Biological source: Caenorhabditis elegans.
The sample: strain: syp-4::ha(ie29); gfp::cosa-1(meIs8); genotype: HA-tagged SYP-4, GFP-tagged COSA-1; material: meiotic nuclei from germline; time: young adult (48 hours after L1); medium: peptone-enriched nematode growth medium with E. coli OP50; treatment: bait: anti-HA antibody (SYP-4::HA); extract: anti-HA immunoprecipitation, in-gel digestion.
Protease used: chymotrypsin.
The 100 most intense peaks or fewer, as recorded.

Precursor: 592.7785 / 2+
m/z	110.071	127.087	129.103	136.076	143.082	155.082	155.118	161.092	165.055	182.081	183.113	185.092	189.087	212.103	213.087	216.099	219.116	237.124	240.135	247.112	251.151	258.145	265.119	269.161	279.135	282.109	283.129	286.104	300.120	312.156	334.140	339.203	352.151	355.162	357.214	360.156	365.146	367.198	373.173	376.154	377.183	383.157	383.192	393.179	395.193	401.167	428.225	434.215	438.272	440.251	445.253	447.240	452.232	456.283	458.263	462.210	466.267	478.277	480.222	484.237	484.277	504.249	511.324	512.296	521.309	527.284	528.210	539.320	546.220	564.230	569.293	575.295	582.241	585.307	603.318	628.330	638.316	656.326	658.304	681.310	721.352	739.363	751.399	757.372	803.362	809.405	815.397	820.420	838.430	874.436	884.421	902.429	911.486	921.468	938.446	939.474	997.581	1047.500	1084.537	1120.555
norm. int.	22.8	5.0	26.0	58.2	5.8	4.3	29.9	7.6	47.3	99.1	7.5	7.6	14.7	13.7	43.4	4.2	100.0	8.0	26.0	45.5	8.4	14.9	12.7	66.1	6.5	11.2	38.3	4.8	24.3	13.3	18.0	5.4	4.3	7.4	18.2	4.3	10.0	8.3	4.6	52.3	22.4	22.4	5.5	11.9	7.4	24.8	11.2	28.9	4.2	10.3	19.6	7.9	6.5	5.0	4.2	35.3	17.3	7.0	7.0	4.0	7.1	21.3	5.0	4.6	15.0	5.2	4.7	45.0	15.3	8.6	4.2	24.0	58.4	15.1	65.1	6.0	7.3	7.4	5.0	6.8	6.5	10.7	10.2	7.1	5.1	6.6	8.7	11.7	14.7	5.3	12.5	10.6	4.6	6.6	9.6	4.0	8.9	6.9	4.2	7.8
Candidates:
- M[+15.9949]VEKVPDSTY (confidence 99%)
PTMs: oxidation on M1
Chemical formula: C51H81N11O19S
Mass error: -0.5 ppm
Bonds covered: 7 of 9
Precursor neutral mass: 1183.542 Da
Specificity: one end was not made by the enzyme
Stretches of unproven order: M1-V2, P6-D7
Assignments: a2+ at 219.116, y1+ at 182.081, b5+ at 603.318, y5+ at 582.241, immonium Y at 136.076, b3+ at 376.154, b2+ at 247.112, b5-CH4SO+ at 539.320, y2+ at 283.129, internal PDST at 401.167, internal PDS at 300.120, b4+ at 504.249, internal VEK at 357.214, b5-H2O+ at 585.307, b8-CH4SO+ at 838.430, b3-CH4SO+ at 312.156, y2-H2O+ at 265.119, b8-H2O+ at 884.421, internal PDS-H2O at 282.109, b8+ at 902.429, b4-CH4SO+ at 440.251, b7-CH4SO+ at 751.399, y8+ at 938.446, b7+ at 815.397, y5-H2O+ at 564.230, b2-CH4SO+ at 183.113, y6+ at 681.310, y7+ at 809.405, internal VEK-H2O at 339.203, a8+ at 874.436, internal VEKV at 456.283, y3-H2O+ at 352.151, b9-CH4SO+ at 939.474